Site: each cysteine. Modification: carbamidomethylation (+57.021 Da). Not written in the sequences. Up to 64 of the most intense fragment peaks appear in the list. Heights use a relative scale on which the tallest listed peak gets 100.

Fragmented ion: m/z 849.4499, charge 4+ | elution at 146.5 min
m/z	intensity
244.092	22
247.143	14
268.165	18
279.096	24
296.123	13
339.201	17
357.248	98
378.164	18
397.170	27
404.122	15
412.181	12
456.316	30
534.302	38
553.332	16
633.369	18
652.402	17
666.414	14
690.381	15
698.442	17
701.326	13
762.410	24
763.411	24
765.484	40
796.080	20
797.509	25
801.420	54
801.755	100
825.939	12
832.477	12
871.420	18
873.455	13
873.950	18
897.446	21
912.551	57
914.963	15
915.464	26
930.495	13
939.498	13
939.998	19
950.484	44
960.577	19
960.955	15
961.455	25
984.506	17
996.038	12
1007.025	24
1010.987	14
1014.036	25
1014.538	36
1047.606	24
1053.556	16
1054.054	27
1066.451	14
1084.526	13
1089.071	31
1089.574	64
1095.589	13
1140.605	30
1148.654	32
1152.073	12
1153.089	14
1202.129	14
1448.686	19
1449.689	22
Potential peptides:
- ALAGCDLLTISPGLLAELSQDHSTVSVTLDVAK | 60%
Assigned peaks:
- y8, 832.477
- y17^2, 914.963
- y18^2, 950.484
- y19^2, 1007.025
- y22^2, 1140.605
- b7, 701.326
- b9, 915.464
- b9-H2O, 897.446

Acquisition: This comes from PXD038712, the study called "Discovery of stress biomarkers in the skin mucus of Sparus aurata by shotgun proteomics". Organism of origin: Sparus aurata. Sample details: material: skin mucus; treatment: hypoxia. Cleaved with trypsin. The peptides were measured on Q Exactive.